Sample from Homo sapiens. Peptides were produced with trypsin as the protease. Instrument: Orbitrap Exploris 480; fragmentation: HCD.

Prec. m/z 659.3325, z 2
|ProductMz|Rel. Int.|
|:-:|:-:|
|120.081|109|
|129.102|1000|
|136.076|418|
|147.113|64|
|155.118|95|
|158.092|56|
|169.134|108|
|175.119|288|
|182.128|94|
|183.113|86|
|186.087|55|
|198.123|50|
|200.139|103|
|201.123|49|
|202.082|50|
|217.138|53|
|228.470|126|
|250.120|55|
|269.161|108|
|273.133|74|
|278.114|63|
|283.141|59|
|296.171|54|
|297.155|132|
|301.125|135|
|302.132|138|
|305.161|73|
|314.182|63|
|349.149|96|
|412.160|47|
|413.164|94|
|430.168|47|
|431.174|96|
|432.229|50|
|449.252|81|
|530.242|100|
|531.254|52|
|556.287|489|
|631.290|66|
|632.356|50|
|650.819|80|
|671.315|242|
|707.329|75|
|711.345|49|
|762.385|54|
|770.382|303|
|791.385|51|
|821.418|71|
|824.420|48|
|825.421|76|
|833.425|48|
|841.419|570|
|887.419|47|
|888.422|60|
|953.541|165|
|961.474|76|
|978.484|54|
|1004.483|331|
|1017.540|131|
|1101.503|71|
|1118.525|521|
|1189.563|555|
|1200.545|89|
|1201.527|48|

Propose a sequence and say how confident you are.
KANYAVDAYFR
Posterior probability: 0.99

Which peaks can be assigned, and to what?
[(175.12, "y1+"), (556.29, "y4+"), (671.32, "y5+"), (770.38, "y6+"), (841.42, "y7+"), (1004.48, "y8+"), (1118.53, "y9+"), (1189.56, "y10+"), (200.14, "b2+"), (314.18, "b3+"), (762.39, "b7+"), (158.09, "y1-NH3+"), (305.16, "y2-NH3+"), (1101.50, "y9-NH3+"), (182.13, "b2-H2O+"), (183.11, "b2-NH3+"), (296.17, "b3-H2O+"), (297.16, "b3-NH3+"), (531.25, "b5-NH3+"), (650.82, "p-NH3++"), (186.09, "int(AN)"), (250.12, "int(NY-CO)"), (278.11, "int(NY)"), (349.15, "int(ANY)"), (120.08, "F immonium"), (136.08, "Y immonium")]

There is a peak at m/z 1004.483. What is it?
That peak, m/z 1004.483, is y8+: the last 8 residues (YAVDAYFR), charge 1+.

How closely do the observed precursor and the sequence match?
That is an error of -0.7 ppm, since the calculated m/z is 659.3329.

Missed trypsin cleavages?
1, located after K1.